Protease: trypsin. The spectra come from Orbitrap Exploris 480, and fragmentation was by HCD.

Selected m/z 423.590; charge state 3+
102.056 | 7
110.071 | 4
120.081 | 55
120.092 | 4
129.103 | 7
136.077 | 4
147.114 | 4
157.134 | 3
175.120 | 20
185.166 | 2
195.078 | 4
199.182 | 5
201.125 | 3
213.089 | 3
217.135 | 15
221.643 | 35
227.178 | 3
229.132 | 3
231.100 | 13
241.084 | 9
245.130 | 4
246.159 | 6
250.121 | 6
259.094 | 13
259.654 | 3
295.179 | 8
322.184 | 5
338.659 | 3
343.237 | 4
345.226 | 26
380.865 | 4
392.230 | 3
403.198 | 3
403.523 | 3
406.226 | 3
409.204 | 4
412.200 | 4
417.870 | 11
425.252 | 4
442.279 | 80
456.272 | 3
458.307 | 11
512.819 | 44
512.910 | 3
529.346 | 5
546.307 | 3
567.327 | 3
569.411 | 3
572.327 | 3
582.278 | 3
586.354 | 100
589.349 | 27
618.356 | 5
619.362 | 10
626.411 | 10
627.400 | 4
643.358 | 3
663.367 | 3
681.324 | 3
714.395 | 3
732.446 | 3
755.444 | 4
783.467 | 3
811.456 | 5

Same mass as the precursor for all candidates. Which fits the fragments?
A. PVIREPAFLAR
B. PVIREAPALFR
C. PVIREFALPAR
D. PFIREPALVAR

D
Count of matched b and y ions: 3 for A, 3 for B, 3 for C and 15 for D.

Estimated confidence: confident
Annotation:
ion	m/z
y1 +R	175.120
y2 +A	246.159
y3 +V	345.226
y4 +L	458.307
y5 +A	529.346
y6 +P	626.411
y7 +E	755.444
y8++ +R	456.272
y9++ +I	512.819
y10++ +F	586.354
b2 +PF	245.130
b5 +IRE	643.358
b5++	322.184
b7 +PA	811.456
b7++	406.226
y2-NH3	229.132
a2	217.135
int(FIRE)	546.307
immonium E	102.056
immonium F	120.081